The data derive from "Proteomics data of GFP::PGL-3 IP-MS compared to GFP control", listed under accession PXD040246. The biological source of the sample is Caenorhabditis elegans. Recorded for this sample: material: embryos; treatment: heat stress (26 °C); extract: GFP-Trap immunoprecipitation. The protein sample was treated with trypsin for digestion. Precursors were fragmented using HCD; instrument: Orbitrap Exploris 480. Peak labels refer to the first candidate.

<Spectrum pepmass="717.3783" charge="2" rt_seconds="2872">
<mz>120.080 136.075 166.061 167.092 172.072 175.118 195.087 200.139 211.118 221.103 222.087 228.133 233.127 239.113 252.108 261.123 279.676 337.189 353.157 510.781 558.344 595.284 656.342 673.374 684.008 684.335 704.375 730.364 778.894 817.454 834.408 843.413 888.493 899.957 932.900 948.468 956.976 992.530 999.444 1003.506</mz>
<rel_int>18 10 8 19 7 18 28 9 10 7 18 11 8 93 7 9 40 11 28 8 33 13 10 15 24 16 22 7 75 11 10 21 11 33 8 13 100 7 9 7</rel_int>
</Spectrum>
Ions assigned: 175.118 [y1], 704.375 [y6], 817.454 [y7], 888.493 [y8], 730.364 [b7], 136.075 [Y immonium]
Hits:
- DLGPYAIIM[Oxidation]APTR (0.90)
Modifications: oxidation on M9
Formula: C64H104N16O19S
Calculated mass: 1432.7384 Da
Intensity explained: 9%
Bonds covered: 4 of 12
Taxon: Caenorhabditis elegans
Precursor neutral mass: 1432.742 Da
Residues the ladder does not order: D1-Y5, I8-T12